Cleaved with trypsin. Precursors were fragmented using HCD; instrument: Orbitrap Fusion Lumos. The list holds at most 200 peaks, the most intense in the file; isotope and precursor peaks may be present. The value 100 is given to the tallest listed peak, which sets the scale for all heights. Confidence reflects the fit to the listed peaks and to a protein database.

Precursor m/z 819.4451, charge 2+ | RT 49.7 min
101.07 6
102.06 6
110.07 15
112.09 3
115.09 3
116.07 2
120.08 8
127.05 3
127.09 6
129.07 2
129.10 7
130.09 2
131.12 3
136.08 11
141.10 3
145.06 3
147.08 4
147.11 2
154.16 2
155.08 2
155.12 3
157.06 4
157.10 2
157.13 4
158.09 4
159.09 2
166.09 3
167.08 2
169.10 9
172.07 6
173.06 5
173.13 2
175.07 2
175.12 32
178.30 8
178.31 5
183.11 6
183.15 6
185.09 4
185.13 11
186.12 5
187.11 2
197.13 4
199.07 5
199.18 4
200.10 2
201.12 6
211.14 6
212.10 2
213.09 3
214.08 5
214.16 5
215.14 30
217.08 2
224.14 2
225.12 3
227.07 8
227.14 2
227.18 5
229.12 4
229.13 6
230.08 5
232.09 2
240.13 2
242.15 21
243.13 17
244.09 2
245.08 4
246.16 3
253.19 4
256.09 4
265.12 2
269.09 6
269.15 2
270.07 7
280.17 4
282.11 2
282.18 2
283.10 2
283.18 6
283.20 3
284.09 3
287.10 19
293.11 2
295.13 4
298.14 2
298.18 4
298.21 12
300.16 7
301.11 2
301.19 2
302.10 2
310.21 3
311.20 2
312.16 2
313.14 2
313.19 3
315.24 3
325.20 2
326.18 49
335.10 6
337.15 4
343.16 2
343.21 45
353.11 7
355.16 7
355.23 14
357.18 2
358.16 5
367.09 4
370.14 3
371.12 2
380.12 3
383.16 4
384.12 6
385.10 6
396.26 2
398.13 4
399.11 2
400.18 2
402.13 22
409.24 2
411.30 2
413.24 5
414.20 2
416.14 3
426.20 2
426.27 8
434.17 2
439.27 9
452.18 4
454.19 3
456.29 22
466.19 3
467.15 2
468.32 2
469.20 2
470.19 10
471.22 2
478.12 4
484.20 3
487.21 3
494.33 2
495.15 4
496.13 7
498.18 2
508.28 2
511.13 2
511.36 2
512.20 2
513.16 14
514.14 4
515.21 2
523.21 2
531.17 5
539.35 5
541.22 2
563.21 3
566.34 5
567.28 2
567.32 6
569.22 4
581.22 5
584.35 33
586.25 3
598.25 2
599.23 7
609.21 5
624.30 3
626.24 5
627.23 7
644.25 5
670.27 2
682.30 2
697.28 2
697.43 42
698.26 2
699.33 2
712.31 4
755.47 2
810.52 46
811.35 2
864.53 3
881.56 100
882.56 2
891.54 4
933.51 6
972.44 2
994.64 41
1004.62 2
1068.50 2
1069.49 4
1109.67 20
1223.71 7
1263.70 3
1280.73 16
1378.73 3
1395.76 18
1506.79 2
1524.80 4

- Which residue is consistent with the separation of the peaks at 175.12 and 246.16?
  That is a gap of 71.04, so it matches alanine (A) (residue mass 71.04).

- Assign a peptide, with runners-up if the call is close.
  IEDGNDIALIQLPAR (confidence 99%)

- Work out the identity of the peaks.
  101.07 is Imm-Q; 102.06 is Imm-E; 112.09 is Imm-R-NH3; 141.10 is internal PA-CO; 145.06 is internal DG-CO; 157.13 is internal IA-CO; 158.09 is y1-NH3; 169.10 is internal PA; 172.07 is internal GN; 173.06 is internal DG; 175.12 is y1; 183.15 is internal LP-CO; 185.13 is internal IA; 199.18 is internal LI-CO; 201.12 is internal DI-CO; 211.14 is internal LP; 214.16 is internal IQ-CO; 215.14 is a2; 217.08 is internal ED-CO; 225.12 is b2-H2O; 227.07 is internal ED-H2O; 227.18 is internal LI; 229.12 is internal DI; 229.13 is y2-NH3; 230.08 is internal ND; 242.15 is internal IQ; 243.13 is b2; 245.08 is internal ED; 246.16 is y2; 282.18 is internal LPA; 284.09 is internal EDG-H2O; 287.10 is internal DGN; 298.21 is internal IAL; 300.16 is internal DIA; 302.10 is internal EDG; 325.20 is y3-H2O; 326.18 is y3-NH3; 343.16 is internal NDI; 343.21 is y3; 355.23 is internal LIQ; 358.16 is b3; 400.18 is internal GNDI; 402.13 is internal DGND; 411.30 is internal IALI; 413.24 is internal DIAL; 414.20 is internal NDIA; 416.14 is internal EDGN; 426.27 is internal ALIQ; 439.27 is y4-NH3; 456.29 is y4; 468.32 is internal LIQL; 512.20 is b5-NH3; 567.32 is y5-NH3; 584.35 is y5; 626.24 is b6-H2O; 627.23 is b6-NH3; 644.25 is b6; 697.43 is y6; 810.52 is y7; 811.35 is b8-NH3; 864.53 is y8-NH3; 881.56 is y8; 882.56 is y8 13C; 994.64 is y9; 1109.67 is y10; 1223.71 is y11; 1263.70 is y12-NH3; 1280.73 is y12; 1378.73 is y13-NH3; 1395.76 is y13; 1506.79 is y14-H2O; 1524.80 is y14